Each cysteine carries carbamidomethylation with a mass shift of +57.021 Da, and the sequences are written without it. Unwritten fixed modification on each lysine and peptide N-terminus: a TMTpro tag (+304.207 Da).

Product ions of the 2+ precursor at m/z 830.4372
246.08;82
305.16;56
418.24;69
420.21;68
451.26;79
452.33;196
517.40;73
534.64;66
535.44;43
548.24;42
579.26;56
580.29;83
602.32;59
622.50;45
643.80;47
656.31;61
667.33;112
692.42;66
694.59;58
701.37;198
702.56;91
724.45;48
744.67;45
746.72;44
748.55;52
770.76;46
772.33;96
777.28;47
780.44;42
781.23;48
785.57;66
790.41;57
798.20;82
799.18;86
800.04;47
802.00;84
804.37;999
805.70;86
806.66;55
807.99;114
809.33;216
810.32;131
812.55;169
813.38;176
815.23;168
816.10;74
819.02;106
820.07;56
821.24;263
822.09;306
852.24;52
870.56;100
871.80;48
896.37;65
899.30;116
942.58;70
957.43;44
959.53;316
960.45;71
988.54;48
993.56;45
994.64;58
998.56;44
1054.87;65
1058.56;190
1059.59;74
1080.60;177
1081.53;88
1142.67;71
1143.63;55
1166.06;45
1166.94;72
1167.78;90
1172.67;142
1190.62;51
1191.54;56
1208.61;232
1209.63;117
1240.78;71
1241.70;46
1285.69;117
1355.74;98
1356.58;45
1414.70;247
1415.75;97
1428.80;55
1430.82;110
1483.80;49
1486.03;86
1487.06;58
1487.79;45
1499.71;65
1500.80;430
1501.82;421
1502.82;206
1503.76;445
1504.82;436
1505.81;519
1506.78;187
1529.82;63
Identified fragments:
| m/z | ion |
|---|---|
| 246.08 | y2 |
| 452.33 | b1 |
| 580.29 | b2 |
| 602.32 | y5 |
| 667.33 | b3 |
| 701.37 | y6 |
| 702.56 | y6 isotope |
| 812.55 | b4-18 or y7-18 |
| 813.38 | b4-17 or y7-17 |
| 959.53 | b5 |
| 960.45 | b5 isotope |
| 993.56 | y8 |
| 1058.56 | b6 |
| 1059.59 | b6 isotope |
| 1080.60 | y9 |
| 1081.53 | y9 isotope |
| 1172.67 | b7 |
| 1190.62 | y10-18 |
| 1191.54 | y10-17 |
| 1208.61 | y10 |
| 1209.63 | y10 isotope |
| 1285.69 | b8 |
| 1414.70 | b9 |
| 1415.75 | b9 isotope |
First choice: FQSYEVNIEAR, very high
PTMs: only the fixed ones
Theoretical neutral mass: 1658.8589 Da
Mass error: +0.6 ppm
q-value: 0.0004
Protein: Protocadherin beta-8 (PCDHB8, Q9UN66)
Protein positions: 313-323
Taxon: Homo sapiens
Observed mass: 1658.860 Da
Stretches of unproven order: Y4-E5, A10-R11

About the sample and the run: The sample originates from Homo sapiens. Biotin labeling (500 µM, 1 h), streptavidin pulldown, on-bead trypsin digestion, TMT10plex labeling, high-pH reversed-phase fractionation into 8 fractions; nano-LC C18 on Orbitrap Fusion with multinotch SPS-MS3; Proteome Discoverer 2.4. Conditions of this sample: strain: HEK293A; material: cells; extract: streptavidin pulldown of biotinylated proteins; multiplexed conditions: Galphaq(Q209L)-TurboID, Galphaq(wild type)-TurboID, TurboID-CaaX control. The proteins had been digested by trypsin. Instrument: Orbitrap Fusion; fragmentation: CID. Fragments were measured at unit resolution, so match them within 0.5 m/z.